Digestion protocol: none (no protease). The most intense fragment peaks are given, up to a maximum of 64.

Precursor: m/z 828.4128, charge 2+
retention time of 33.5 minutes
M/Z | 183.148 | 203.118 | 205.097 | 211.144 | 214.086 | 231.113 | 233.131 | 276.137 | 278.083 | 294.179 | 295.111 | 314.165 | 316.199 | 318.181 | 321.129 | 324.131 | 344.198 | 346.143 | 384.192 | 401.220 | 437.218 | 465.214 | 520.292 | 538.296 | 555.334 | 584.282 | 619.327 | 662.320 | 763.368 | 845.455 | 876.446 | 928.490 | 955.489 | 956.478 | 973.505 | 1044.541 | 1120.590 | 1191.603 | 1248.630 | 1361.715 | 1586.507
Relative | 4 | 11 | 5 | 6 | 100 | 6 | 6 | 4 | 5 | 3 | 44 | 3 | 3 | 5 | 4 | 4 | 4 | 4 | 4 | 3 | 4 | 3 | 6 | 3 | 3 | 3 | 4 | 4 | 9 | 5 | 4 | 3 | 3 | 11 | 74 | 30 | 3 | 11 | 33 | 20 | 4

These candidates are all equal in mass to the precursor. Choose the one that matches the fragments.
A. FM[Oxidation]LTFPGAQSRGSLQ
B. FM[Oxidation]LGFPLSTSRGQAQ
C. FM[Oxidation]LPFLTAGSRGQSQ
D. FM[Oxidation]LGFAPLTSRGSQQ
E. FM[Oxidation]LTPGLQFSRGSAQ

Candidate D. Matches among the b and y ions: 3 for A, 6 for B, 5 for C, 11 for D and 3 for E.

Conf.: confident, 99%
Labelled peaks:
y6: 662.320
y7 +T: 763.368
y8 +L: 876.446
y9 +P: 973.505
y10 +A: 1044.541
y11 +F: 1191.603
y12 +G: 1248.630
y13 +L: 1361.715
b2 +FM[Oxidation]: 295.111
b4 +LG: 465.214
b11²⁺: 619.327
y9-H2O: 955.489
y9-NH3: 956.478
b2-CH4SO: 231.113
b3-CH4SO: 344.198
b4-CH4SO: 401.220
a4: 437.218
PL-CO internal: 183.148
GF internal: 205.097
PL internal: 211.144
LGF internal: 318.181